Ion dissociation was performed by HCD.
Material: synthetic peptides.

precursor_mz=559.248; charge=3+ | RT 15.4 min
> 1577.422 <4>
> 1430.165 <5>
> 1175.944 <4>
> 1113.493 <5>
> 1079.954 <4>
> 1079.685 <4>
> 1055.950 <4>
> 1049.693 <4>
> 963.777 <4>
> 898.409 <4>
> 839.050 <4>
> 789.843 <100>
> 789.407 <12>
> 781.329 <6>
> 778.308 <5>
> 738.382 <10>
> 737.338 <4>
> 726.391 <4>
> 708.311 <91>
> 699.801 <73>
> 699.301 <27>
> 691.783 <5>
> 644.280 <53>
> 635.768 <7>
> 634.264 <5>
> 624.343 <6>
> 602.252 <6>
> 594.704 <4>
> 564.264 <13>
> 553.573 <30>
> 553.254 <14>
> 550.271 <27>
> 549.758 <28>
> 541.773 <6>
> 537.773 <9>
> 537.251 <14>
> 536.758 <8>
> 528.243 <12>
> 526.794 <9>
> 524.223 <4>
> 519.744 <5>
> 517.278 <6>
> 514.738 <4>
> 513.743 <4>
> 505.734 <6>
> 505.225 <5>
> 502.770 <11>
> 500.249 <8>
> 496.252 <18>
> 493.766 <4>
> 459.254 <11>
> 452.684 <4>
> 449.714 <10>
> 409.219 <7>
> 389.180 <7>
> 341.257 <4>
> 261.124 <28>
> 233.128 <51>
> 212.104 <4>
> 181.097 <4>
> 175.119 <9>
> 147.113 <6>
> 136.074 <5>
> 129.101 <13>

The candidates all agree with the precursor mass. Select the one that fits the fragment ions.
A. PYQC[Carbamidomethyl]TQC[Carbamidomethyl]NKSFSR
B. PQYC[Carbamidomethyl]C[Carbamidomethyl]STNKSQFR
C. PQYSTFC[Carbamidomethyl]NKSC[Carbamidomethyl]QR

Answer A: PYQC[Carbamidomethyl]TQC[Carbamidomethyl]NKSFSR. b and y ions matched: 16 for A, 5 for B and 4 for C.

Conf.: 99%
Peak identities: immonium Y 136.074 | y1 175.119 | a2 233.128 | b2 261.124 | b3 389.180 | y3 409.219 | y7^2 449.714 | y4 496.252 | y8-NH3^2 505.225 | y8^2 513.743 | p-H2O^3 553.254 | p-NH3^3 553.573 | y9^2 564.264 | y5 624.343 | b10^2 634.264 | y10-NH3^2 635.768 | y10^2 644.280 | y11-H2O^2 699.301 | y11-NH3^2 699.801 | y11^2 708.311 | y6 738.382 | b6 778.308 | y12-NH3^2 781.329 | y12^2 789.843 | y7 898.409